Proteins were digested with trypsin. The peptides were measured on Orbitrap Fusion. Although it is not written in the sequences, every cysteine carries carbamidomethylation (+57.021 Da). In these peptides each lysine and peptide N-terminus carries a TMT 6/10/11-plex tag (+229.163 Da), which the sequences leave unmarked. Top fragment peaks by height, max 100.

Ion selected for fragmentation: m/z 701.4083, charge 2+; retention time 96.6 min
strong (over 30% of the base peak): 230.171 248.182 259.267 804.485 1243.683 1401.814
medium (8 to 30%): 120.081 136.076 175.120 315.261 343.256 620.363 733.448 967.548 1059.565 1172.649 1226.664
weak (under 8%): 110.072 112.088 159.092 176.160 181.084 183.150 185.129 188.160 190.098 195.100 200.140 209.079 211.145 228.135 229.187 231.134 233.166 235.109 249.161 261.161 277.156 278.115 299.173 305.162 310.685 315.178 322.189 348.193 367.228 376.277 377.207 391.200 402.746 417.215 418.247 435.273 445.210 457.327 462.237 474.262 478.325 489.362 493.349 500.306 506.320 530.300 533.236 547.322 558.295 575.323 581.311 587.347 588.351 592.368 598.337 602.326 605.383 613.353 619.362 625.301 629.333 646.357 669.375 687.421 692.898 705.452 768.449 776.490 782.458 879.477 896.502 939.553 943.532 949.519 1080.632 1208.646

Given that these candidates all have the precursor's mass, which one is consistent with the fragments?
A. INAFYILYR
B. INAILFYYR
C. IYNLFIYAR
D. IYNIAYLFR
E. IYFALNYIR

IYNIAYLFR, choice D. Matching the b and y ions to the spectrum gives 3 for A, 3 for B, 9 for C, 15 for D and 5 for E.

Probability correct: 99%
Peak identities: 175.120 y1 +R, 322.189 y2 +F, 435.273 y3 +L, 598.337 y4 +Y, 669.375 y5 +A, 782.458 y6 +I, 896.502 y7 +N, 1059.565 y8 +Y, 343.256 b1 +I, 506.320 b2 +Y, 620.363 b3 +N, 733.448 b4 +I, 804.485 b5 +A, 967.548 b6 +Y, 1080.632 b7 +L, 305.162 y2-NH3, 418.247 y3-NH3, 581.311 y4-NH3, 879.477 y7-NH3, 315.261 a1, 478.325 a2, 592.368 a3, 705.452 a4, 776.490 a5, 939.553 a6, 692.898 precursor-NH3^2, 1401.814 precursor, 299.173 internal-NIA, 348.193 internal-IAY, 391.200 internal-YNI, 462.237 internal-YNIA, 112.088 Imm-R-NH3, 120.081 Imm-F, 136.076 Imm-Y, 230.171 cleaved tag